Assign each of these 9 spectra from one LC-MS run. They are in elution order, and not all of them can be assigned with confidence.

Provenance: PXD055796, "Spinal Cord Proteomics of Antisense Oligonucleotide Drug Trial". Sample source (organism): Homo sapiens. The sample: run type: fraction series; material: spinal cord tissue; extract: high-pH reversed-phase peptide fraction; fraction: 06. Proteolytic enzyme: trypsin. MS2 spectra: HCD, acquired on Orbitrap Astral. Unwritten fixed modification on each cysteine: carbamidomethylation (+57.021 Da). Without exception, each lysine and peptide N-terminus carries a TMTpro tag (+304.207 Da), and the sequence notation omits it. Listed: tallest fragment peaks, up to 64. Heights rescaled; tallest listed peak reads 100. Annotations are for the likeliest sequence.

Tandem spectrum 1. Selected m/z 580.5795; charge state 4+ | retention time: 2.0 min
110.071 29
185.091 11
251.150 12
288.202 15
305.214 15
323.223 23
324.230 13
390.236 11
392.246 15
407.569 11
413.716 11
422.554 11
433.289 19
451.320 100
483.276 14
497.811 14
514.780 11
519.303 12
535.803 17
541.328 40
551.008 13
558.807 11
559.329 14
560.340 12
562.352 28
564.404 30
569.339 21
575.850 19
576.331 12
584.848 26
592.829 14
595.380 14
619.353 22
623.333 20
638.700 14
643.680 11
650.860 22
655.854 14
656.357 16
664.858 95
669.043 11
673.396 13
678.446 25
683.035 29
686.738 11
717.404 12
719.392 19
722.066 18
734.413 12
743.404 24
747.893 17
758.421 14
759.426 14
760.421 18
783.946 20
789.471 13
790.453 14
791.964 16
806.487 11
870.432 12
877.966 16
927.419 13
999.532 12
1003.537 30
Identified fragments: 451.320 y1; 564.404 y2; 678.446 y3; 433.289 b2^2+; 497.811 b3^2+; 541.328 b4^2+; 584.848 b5^2+; 664.858 b6^2+; 789.471 y4-NH3; 576.331 b5-NH3^2+; 655.854 b6-H2O^2+; 747.893 b8-H2O^2+; 305.214 tag ion; 656.357 b6-H2O^2+ isotope
ID: KQESSCPSQNLK picked at isotope +1
Estimated probability: 99%

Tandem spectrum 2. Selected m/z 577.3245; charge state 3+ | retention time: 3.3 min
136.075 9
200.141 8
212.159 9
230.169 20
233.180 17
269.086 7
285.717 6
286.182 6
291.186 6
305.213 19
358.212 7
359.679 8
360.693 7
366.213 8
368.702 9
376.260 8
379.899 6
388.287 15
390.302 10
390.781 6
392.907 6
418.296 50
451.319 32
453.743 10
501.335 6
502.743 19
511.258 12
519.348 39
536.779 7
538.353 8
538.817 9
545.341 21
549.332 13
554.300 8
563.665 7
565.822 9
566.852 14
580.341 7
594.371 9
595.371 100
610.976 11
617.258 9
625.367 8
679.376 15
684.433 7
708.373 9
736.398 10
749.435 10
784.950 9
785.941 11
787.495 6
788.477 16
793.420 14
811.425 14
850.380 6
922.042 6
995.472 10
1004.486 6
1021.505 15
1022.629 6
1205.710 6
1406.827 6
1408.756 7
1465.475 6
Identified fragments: 451.319 y1; 538.353 y2; 595.371 y3; 418.296 b1; 519.348 b2; 679.376 b3; 736.398 b4; 793.420 b5; 1021.505 b7; 501.335 b2-H2O; 1004.486 b7-NH3; 390.302 a1; 305.213 tag ion
ID: ITCGGNNIGSK picked at isotope +1
Estimated probability: 99%

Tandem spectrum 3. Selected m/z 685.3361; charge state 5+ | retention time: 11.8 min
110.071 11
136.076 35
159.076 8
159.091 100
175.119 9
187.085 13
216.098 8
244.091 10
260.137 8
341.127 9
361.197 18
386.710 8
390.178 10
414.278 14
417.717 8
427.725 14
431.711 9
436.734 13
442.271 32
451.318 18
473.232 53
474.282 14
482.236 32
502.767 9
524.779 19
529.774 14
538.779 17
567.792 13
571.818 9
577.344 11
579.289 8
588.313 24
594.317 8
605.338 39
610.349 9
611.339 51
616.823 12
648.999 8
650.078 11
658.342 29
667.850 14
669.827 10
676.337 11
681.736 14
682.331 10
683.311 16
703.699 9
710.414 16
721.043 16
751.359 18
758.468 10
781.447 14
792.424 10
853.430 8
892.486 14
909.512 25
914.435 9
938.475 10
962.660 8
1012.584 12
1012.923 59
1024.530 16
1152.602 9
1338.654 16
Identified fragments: 175.119 y1; 361.197 y2; 474.282 y3; 611.339 y4; 710.414 y5; 781.447 y6; 909.512 y7; 1024.530 y8; 1152.602 y9; 1338.654 y11; 669.827 y11^2+; 751.359 y12^2+; 442.271 b1; 605.338 b2; 431.711 b4^2+; 482.236 b5^2+; 538.779 b6^2+; 588.313 b7^2+; 616.823 b8^2+; 594.317 y4-NH3; 892.486 y7-NH3; 567.792 y9-H2O^2+; 473.232 b5-H2O^2+; 529.774 b6-H2O^2+; 658.342 b9-H2O^2+; 414.278 a1; 577.344 a2; 681.736 parent-NH3^5+; 159.076 internal GT; 216.098 internal NT; 244.091 internal QD; 110.071 imm H; 136.076 imm Y; 159.091 imm W
ID: HYPCTLVGTWNTWYGEQDQAVHLWR picked at isotope +1
Estimated probability: 98%

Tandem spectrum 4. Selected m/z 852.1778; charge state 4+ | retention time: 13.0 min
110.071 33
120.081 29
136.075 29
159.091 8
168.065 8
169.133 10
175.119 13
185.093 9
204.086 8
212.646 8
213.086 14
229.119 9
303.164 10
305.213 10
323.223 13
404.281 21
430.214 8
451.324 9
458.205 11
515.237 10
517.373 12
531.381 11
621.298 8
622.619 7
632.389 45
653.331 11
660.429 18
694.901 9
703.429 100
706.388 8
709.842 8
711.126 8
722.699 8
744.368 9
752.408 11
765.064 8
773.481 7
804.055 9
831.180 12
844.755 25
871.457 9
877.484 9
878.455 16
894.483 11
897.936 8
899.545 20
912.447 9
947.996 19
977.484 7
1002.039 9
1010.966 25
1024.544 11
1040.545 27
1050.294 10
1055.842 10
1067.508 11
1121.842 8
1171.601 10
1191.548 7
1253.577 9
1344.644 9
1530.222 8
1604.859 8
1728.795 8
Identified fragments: 175.119 y1; 1040.545 y9; 653.331 y11^2+; 1010.966 y17^2+; 1067.508 y18^2+; 1253.577 y21^2+; 404.281 b1; 517.373 b2; 632.389 b3; 703.429 b4; 899.545 b6; 912.447 b22^3+; 213.086 internal PD; 229.119 internal LD; 110.071 imm H; 120.081 imm F; 136.075 imm Y; 305.213 tag ion
ID: VLDAPVPDCLGVHCDFHQGLLSFYNAR picked at isotope +1
Estimated probability: 90%

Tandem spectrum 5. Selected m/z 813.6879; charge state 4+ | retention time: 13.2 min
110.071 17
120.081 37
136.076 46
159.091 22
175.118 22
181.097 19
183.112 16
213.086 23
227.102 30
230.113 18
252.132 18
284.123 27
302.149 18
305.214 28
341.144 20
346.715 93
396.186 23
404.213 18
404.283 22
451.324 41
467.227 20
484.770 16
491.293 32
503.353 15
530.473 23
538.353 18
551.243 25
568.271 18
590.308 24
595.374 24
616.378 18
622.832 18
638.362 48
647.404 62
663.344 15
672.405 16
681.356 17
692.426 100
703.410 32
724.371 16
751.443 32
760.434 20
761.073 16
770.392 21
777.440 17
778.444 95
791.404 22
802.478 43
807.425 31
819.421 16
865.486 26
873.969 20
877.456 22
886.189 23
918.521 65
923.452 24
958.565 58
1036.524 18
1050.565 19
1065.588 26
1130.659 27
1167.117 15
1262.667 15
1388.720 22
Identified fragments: 451.324 y1; 538.353 y2; 595.374 y3; 692.426 y4; 346.715 y4^2+; 918.521 y6; 1065.588 y7; 703.410 y10^2+; 760.434 y11^2+; 404.283 b1; 503.353 b2; 647.404 b4; 778.444 b5; 1262.667 b11; 1388.720 b13-H2O; 230.113 internal TAG; 284.123 internal EPG; 341.144 internal PEN; 568.271 internal PENLN; 681.356 internal PENLNL; 120.081 imm F; 305.214 tag ion
ID: VVGSMPTAGSAGSVPENLNLFPEPGSK picked at isotope +1
Estimated probability: 65%
Other possibilities: VVGSMPTAGSAGSVPEN(+0.98)LNLFPEPGSK, probability 20%; VVGSMPTAGSAGSVPENLN(+0.98)LFPEPGSK, probability 15%

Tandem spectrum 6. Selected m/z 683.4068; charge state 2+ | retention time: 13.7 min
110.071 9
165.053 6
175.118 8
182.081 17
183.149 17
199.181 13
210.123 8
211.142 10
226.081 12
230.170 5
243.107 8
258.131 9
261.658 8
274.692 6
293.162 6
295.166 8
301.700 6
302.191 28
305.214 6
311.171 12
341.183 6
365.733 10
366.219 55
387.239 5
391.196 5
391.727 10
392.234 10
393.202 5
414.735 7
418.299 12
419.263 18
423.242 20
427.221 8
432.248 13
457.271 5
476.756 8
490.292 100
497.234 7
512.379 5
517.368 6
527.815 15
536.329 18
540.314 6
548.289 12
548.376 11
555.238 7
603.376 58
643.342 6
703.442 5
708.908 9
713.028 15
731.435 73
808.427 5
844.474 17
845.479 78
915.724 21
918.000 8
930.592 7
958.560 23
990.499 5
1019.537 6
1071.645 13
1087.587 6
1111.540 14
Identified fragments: 182.081 y1; 295.166 y2; 490.292 b2; 603.376 b3; 731.435 b4; 845.479 b5; 958.560 b6; 1071.645 b7; 703.442 a4; 243.107 internal QN; 305.214 tag ion
ID: NALQNIILY
Estimated probability: 99%

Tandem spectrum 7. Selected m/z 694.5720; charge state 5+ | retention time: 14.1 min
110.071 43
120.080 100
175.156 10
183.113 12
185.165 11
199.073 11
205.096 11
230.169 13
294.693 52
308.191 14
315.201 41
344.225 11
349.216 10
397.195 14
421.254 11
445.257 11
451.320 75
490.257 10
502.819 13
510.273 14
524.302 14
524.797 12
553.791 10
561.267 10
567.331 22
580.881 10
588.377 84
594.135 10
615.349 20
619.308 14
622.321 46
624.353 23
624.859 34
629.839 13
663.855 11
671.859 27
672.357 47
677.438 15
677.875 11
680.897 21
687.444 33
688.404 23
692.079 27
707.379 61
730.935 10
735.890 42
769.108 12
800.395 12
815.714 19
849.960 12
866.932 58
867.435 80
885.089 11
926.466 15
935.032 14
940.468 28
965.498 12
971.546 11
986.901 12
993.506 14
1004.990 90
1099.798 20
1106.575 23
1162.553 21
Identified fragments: 451.320 y1; 588.377 y2; 294.693 y2^2+; 687.444 y3; 344.225 y3^2+; 502.819 y6^2+; 567.331 y7^2+; 624.353 y8^2+; 680.897 y9^2+; 993.506 b6; 1106.575 b7; 622.321 b8^2+; 671.859 b9^2+; 707.379 b10^2+; 735.890 b11^2+; 866.932 b13^2+; 940.468 b14^2+; 1004.990 b15^2+; 615.349 y8-H2O^2+; 965.498 a6; 205.096 internal GF; 421.254 internal LHVA; 110.071 imm H; 120.080 imm F; 624.859 y8^2+ isotope; 672.357 b9^2+ isotope; 867.435 b13^2+ isotope
ID: ISQACELHVAGFDFEVLNEGFLVHK picked at isotope +1
Estimated probability: 99%

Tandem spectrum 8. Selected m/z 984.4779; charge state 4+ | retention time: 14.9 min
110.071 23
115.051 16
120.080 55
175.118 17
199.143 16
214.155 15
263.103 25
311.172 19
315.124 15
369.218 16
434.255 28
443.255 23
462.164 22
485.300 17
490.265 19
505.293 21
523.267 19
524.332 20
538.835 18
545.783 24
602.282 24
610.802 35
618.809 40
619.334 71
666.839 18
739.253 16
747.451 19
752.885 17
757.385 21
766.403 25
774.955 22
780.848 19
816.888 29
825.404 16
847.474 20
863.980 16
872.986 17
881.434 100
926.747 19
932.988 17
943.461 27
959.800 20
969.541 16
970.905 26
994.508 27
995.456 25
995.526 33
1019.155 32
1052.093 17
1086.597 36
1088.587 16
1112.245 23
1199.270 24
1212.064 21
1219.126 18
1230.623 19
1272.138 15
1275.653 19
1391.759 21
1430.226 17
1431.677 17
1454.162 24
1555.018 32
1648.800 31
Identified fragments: 175.118 y1; 524.332 y4; 1086.597 y9; 434.255 b1; 505.293 b2; 619.334 b3; 766.403 b4; 881.434 b5; 994.508 b6; 110.071 imm H; 120.080 imm F
ID: EANFDINQLYDCNWVVVNCSTPGNFFHVLR picked at isotope +2
Estimated probability: 90%

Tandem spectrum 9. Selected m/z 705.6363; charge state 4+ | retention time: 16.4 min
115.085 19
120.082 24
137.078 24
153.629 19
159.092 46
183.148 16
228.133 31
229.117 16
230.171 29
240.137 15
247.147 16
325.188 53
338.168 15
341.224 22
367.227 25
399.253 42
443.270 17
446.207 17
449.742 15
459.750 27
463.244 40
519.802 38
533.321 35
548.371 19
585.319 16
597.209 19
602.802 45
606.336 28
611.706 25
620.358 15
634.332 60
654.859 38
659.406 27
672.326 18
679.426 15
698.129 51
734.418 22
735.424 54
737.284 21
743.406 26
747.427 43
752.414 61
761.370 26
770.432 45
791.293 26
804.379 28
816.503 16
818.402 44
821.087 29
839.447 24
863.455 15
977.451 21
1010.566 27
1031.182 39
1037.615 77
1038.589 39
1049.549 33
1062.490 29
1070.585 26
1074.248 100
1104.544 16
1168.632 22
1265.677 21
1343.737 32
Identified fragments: 770.432 y4; 1037.615 y7; 1168.632 y8; 634.332 b3; 747.427 b4; 1049.549 b8; 752.414 y4-H2O; 606.336 a3; 228.133 internal GGL; 325.188 internal PGLG; 120.082 imm F
ID: EEALSTGGLDLIFMPGLGFDK picked at isotope +1
Estimated probability: 70%